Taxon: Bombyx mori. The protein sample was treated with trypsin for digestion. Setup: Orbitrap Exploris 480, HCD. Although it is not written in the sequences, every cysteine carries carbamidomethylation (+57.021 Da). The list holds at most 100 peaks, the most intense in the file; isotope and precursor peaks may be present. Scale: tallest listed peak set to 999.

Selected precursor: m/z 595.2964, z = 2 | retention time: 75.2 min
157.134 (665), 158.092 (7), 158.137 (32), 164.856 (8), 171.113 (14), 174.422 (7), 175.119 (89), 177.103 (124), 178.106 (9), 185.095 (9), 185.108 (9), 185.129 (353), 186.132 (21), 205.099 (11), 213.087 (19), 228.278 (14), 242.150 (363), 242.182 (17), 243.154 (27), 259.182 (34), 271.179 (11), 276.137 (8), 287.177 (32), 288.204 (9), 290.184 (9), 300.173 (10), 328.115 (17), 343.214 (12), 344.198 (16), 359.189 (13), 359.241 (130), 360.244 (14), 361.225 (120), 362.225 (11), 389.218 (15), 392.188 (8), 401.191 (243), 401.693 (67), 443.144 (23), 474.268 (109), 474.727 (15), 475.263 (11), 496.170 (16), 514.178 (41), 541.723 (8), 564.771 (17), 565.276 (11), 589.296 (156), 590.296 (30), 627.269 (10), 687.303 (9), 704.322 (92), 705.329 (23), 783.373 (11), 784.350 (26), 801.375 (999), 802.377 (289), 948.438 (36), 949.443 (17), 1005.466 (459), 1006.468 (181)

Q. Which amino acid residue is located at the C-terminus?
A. Arginine, i.e. R.

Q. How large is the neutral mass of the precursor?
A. Evaluating 2 × (m/z − 1.00728) gives 1188.578 Da.

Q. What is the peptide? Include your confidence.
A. AIGFPDDDAIR
Estimated probability: 0.99

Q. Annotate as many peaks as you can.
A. 157.134 (a2) | 158.092 (y1-NH3) | 158.137 (a2 M+1) | 171.113 (int. IG) | 175.119 (y1) | 177.103 (int. GF-CO) | 178.106 (int. GF-CO M+1) | 185.129 (b2) | 186.132 (b2 M+1) | 205.099 (int. GF) | 213.087 (int. PD) | 242.150 (b3) | 243.154 (b3 M+1) | 271.179 (y2-NH3) | 288.204 (y2) | 328.115 (int. PDD) | 359.241 (y3) | 360.244 (y3 M+1) | 361.225 (a4) | 362.225 (a4 M+1) | 389.218 (b4) | 392.188 (y7-H2O^2+) | 401.191 (y7^2+) | 401.693 (y7^2+ M+1) | 443.144 (int. PDDD) | 474.268 (y4) | 474.727 (y8^2+) | 514.178 (int. PDDDA) | 589.296 (y5) | 590.296 (y5 M+1) | 704.322 (y6) | 705.329 (y6 M+1) | 784.350 (y7-NH3) | 801.375 (y7) | 802.377 (y7 M+1) | 948.438 (y8) | 949.443 (y8 M+1) | 1005.466 (y9) | 1006.468 (y9 M+1)

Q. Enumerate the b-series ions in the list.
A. b2, b3 and b4.

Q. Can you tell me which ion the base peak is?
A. At m/z 801.375 the ion is y7, which denotes the last 7 residues (PDDDAIR), charge 1+.

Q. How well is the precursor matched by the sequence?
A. The computed m/z is 595.2960; the error is therefore +0.6 ppm.